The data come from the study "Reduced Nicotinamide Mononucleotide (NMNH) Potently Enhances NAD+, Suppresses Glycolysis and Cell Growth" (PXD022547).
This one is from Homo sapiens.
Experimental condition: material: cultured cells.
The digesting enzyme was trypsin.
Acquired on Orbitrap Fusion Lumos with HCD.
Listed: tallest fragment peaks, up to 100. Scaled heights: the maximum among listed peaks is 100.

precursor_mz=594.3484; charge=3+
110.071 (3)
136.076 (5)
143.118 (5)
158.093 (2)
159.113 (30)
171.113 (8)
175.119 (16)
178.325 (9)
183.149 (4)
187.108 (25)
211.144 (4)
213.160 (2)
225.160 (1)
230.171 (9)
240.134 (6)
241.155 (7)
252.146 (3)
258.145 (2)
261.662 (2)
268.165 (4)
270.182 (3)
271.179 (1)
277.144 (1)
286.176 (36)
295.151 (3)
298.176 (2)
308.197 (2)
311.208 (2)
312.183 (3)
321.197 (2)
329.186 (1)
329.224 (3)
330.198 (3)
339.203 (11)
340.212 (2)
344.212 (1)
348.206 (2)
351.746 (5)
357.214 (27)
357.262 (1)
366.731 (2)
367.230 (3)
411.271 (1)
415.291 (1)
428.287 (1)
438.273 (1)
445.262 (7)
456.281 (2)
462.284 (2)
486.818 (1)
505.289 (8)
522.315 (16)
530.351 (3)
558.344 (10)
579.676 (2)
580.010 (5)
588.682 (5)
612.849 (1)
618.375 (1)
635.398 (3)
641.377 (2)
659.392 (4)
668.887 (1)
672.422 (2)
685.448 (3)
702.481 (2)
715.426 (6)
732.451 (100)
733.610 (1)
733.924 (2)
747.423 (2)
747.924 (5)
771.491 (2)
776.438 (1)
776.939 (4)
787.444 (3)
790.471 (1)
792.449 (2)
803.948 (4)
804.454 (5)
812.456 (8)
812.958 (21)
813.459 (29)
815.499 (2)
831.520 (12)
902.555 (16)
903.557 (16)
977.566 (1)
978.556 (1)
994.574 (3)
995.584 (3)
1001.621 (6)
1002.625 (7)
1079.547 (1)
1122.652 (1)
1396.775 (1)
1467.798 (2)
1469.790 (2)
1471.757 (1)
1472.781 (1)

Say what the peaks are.
immonium Y 136.08; y(1)-NH3 158.09; y(1) 175.12; tag ion 230.17; y(2)-NH3 271.18; b(2) 344.21; y(4)++ 351.75; b(3) 445.26; a(4) 530.35; b(4) 558.34; prec-NH3+++ 588.68; b(5)-H2O 641.38; b(5) 659.39; y(9)++ 668.89; y(4)-NH3 685.45; y(4) 702.48; b(10)++ 747.42; y(11)++ 747.92; b(6) 787.44; b(11)++ 803.95; b(11)++ 13C 804.45; y(5) 831.52; y(6)-NH3 977.57; y(6) 994.57; y(6) 13C 995.58; b(8) 1079.55; y(7) 1122.65

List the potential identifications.
[TMT6plex]-GGTLTQYEGK[TMT6plex]LR
Confidence: confident

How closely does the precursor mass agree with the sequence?
The calculated m/z comes out at 594.3489, for an error of -0.8 ppm.

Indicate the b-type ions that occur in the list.
b2, b3, b4, b5, b6, b8, b10 and b11.